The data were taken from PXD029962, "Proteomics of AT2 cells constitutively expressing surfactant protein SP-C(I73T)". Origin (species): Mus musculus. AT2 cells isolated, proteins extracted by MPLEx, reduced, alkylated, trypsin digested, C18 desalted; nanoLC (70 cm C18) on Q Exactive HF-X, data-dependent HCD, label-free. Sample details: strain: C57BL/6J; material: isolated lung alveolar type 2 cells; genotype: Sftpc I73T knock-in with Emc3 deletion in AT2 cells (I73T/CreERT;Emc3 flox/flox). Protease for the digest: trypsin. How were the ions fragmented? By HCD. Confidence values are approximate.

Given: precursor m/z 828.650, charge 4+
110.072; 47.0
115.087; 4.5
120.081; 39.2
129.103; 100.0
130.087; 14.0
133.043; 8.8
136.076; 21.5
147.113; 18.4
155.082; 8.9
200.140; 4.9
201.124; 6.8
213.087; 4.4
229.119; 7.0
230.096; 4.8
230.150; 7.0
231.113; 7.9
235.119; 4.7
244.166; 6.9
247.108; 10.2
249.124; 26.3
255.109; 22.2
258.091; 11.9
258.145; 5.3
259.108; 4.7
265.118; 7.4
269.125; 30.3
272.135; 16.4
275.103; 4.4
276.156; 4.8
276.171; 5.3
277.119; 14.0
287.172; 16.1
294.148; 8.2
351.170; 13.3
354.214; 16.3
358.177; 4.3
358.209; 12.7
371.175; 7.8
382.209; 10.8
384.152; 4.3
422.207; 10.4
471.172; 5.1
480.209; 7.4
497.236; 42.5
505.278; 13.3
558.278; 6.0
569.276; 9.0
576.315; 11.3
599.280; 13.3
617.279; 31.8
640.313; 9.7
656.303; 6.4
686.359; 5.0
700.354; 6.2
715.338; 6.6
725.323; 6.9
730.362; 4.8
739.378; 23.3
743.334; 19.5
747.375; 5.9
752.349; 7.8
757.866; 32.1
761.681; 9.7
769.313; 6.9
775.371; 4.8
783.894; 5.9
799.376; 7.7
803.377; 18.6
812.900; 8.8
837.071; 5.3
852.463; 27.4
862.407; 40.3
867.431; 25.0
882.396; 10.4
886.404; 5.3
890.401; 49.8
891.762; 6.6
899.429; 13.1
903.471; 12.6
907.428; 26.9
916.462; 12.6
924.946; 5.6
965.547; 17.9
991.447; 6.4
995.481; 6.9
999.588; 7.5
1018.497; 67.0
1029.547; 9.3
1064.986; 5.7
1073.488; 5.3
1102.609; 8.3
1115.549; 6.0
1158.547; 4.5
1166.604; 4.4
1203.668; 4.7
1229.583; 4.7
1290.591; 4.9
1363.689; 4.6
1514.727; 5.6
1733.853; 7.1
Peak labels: y1 at 147.113 | y2 at 294.148 | y3 at 351.170 | y4 at 422.207 | y5 at 569.276 | y6 at 640.313 | y7 at 803.377 | y8 at 916.462 | y9 at 1029.547 | y10 at 1166.604 | y15 2+ at 899.429 | b2 at 272.135 | b5 at 599.280 | b6 at 656.303 | b7 at 743.334 | b8 at 890.401 | b9 at 1018.497 | b10 at 1115.549 | b10 2+ at 558.278 | b13 2+ at 700.354 | b14 at 1514.727 | b14 2+ at 757.866 | b16 2+ at 886.404 | b19 2+ at 1073.488 | b20 3+ at 761.681 | b21 3+ at 799.376 | b22 3+ at 837.071 | y1-H2O at 129.103 | y1-NH3 at 130.087 | y2-CH4SO at 230.150 | y2-NH3 at 277.119 | y3-CH4SO at 287.172 | y4-CH4SO at 358.209 | y5-CH4SO at 505.278 | y6-CH4SO at 576.315 | y7-CH4SO at 739.378 | y8-CH4SO at 852.463 | y9-CH4SO at 965.547 | y10-CH4SO at 1102.609 | y12-CH4SO at 1363.689 | y15-CH4SO at 1733.853 | y15-CH4SO 2+ at 867.431 | b2-NH3 at 255.109 | b7-H2O at 725.323 | b19-NH3 2+ at 1064.986 | a7 at 715.338 | a8 at 862.407 | internal PG at 155.082 | internal ID-CO at 201.124 | internal DP at 213.087 | internal ID at 229.119 | internal PC[+57.0215]-CO at 230.096 | internal PC[+57.0215] at 258.091 | internal PGN at 269.125 | internal FK at 276.171 | internal PC[+57.0215]L at 371.175 | internal PGNI at 382.209 | internal PGNID at 497.236 | internal PC[+57.0215]LC[+57.0215]TH at 769.313 | immonium H at 110.072 | immonium F at 120.081 | immonium C(cam) at 133.043 | immonium Y at 136.076
Call: DRPTEGSFKPGNIDPC[+57.0215]LC[+57.0215]THLIYAFAGM[+15.9949]K - firm
Mods: carbamidomethylation on C16, carbamidomethylation on C18 and oxidation on M28
Share of listed intensity explained: 77%
Cleavages seen: 20 of 28
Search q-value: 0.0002
Protein: Chitinase-like protein 4 (Chil4, Q91Z98)
Protein's organism: Mus musculus
Neutral mass: 3310.571 Da
Order taken from the database: D1-R2, P3-E5, G11-I13, P15-C16, L17-T19